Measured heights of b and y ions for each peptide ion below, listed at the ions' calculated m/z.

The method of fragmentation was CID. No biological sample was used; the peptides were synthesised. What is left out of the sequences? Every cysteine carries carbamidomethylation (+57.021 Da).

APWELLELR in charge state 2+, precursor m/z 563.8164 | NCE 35
BEGIN PEAKS
169.097 = 2.0 <b_2>
175.119 = 3.0 <y_1>
288.203 = 32.0 <y_2>
355.176 = 9.0 <b_3>
417.246 = 23.0 <y_3>
479.771 = 36.0 <y_7^2>
484.219 = 16.0 <b_4>
528.298 = 100.0 <y_8^2>
530.330 = 42.0 <y_4>
597.303 = 13.0 <b_5>
643.414 = 52.0 <y_5>
710.387 = 12.0 <b_6>
772.456 = 40.0 <y_6>
839.430 = 16.0 <b_7>
952.514 = 3.0 <b_8>
958.536 = 42.0 <y_7>
END PEAKS

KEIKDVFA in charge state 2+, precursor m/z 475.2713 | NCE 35
BEGIN PEAKS
237.123 = 40.9 <y_2>
258.145 = 9.1 <b_2>
336.192 = 6.1 <y_3>
346.703 = 1.5 <y_6^2>
357.213 = 6.1 <b_6^2>
371.229 = 48.5 <b_3>
411.224 = 3.0 <y_7^2>
430.747 = 100.0 <b_7^2>
451.219 = 6.1 <y_4>
499.324 = 12.1 <b_4>
579.314 = 19.7 <y_5>
614.351 = 12.1 <b_5>
692.398 = 43.9 <y_6>
713.419 = 42.4 <b_6>
821.440 = 75.8 <y_7>
860.488 = 7.6 <b_7>
END PEAKS

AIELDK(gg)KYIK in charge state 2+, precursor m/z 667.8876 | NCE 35
BEGIN PEAKS
260.197 = 10.0 <y_2>
314.171 = 22.0 <b_3>
392.714 = 2.0 <b_6^2>
397.250 = 5.0 <y_5^2>
423.260 = 25.0 <y_3>
427.255 = 6.0 <b_4>
454.764 = 3.0 <y_6^2>
511.306 = 26.0 <y_7^2>
538.293 = 9.0 <b_8^2>
542.282 = 17.0 <b_5>
551.355 = 2.0 <y_4>
575.827 = 100.0 <y_8^2>
594.835 = 10.0 <b_9^2>
632.369 = 31.0 <y_9^2>
784.420 = 2.0 <b_6>
793.493 = 55.0 <y_5>
908.520 = 49.0 <y_6>
912.515 = 11.0 <b_7>
1021.604 = 33.0 <y_7>
1075.578 = 24.0 <b_8>
1150.647 = 35.0 <y_8>
1188.662 = 61.0 <b_9>
END PEAKS

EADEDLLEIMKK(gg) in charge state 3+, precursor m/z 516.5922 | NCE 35
BEGIN PEAKS
195.129 = 4.0 <y_2^2>
201.087 = 3.0 <b_2>
260.649 = 8.0 <y_3^2>
261.156 = 21.0 <y_1>
316.114 = 3.0 <b_3>
317.191 = 26.0 <y_4^2>
381.713 = 42.0 <y_5^2>
389.251 = 10.0 <y_2>
438.255 = 100.0 <y_6^2>
445.157 = 3.0 <b_4>
494.797 = 46.0 <y_7^2>
520.291 = 6.0 <y_3>
552.310 = 73.0 <y_8^2>
560.183 = 1.0 <b_5>
616.831 = 20.0 <y_9^2>
633.375 = 19.0 <y_4>
644.310 = 13.0 <b_11^2>
673.268 = 8.0 <b_6>
674.345 = 20.0 <y_10^2>
709.863 = 3.0 <y_11^2>
762.418 = 12.0 <y_5>
786.352 = 4.0 <b_7>
875.502 = 1.0 <y_6>
915.394 = 5.0 <b_8>
END PEAKS